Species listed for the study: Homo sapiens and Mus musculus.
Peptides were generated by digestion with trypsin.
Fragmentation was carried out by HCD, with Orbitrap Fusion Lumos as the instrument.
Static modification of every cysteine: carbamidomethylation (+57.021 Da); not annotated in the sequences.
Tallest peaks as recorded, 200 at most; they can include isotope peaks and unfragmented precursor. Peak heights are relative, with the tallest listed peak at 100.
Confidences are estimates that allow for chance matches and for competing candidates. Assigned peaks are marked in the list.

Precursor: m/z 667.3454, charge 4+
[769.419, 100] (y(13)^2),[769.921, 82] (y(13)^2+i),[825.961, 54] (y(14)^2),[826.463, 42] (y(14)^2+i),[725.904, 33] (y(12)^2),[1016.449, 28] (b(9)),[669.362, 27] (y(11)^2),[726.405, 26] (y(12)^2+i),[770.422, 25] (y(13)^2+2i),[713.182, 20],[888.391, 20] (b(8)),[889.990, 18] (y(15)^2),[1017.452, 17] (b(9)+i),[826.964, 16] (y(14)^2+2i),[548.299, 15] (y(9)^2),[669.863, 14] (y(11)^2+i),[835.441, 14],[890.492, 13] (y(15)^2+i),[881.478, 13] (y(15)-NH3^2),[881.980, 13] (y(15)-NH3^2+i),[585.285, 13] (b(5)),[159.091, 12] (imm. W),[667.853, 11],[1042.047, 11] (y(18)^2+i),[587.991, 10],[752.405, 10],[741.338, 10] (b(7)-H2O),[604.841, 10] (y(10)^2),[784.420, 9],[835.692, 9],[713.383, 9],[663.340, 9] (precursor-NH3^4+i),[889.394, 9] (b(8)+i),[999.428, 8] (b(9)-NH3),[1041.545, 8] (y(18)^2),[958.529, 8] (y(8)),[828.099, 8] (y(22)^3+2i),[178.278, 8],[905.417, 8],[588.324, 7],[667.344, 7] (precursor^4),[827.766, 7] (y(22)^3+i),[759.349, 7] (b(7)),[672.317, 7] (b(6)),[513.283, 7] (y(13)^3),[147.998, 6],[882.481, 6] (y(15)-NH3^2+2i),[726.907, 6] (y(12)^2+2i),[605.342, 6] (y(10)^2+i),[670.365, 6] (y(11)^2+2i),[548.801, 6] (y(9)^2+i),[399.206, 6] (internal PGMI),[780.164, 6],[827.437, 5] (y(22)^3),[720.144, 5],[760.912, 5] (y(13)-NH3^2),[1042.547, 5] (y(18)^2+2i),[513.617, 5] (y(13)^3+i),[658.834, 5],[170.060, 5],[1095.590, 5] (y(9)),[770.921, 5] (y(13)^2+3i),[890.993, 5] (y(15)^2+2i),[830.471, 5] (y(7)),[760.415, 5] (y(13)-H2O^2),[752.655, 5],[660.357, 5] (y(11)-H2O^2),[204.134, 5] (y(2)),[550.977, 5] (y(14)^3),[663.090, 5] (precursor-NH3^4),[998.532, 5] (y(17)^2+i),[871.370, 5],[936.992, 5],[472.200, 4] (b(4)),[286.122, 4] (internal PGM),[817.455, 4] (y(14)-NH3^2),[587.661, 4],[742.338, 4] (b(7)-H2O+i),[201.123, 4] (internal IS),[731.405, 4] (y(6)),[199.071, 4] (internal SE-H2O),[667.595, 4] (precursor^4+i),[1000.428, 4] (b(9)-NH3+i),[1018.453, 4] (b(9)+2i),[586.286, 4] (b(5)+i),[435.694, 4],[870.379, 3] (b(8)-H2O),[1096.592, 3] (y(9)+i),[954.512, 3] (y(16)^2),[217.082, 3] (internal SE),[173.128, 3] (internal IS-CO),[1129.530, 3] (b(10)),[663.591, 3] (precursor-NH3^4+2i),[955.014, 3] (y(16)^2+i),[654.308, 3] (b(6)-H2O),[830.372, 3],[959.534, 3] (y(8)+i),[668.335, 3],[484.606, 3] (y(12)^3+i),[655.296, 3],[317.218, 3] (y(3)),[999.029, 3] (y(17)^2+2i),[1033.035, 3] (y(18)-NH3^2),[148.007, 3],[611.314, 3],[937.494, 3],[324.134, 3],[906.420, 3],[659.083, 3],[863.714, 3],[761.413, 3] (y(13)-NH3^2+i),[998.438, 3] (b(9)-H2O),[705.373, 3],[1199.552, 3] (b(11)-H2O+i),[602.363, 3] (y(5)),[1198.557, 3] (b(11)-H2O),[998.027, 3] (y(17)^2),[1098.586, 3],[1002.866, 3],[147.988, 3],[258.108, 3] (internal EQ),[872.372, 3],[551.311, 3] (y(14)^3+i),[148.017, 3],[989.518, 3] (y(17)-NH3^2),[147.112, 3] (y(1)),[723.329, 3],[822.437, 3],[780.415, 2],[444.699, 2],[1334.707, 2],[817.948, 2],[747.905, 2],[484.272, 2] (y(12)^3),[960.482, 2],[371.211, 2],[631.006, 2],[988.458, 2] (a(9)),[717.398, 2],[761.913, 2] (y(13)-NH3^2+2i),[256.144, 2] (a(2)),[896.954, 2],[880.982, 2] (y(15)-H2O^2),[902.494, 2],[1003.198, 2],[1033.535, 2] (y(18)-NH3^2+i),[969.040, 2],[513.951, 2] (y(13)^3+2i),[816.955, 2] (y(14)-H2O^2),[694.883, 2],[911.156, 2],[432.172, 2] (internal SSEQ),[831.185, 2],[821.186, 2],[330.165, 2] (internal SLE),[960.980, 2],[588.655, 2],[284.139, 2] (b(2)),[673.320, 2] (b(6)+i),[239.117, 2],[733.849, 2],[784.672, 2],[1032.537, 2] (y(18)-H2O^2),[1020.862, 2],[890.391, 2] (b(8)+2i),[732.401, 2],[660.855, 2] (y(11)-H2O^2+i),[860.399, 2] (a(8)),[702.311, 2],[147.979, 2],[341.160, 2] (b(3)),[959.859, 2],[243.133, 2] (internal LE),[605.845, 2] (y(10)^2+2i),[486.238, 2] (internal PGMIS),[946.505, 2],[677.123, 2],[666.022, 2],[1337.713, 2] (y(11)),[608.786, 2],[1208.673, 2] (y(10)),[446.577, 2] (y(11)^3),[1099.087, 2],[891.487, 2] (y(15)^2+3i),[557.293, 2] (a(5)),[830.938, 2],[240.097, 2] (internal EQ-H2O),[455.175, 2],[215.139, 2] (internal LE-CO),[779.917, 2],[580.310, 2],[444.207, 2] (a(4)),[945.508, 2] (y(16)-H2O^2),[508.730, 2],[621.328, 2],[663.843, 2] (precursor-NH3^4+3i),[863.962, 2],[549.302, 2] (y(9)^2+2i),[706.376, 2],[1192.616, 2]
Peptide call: WPGMISSEQLSLELHQVEREIGK (prob. 99%)
Modified residues: none
Elemental formula: C117H188N32O37S
Bond coverage: 21 of 22
Neutral mass: 2665.352 Da
Residues whose order the peaks leave open: R19-E20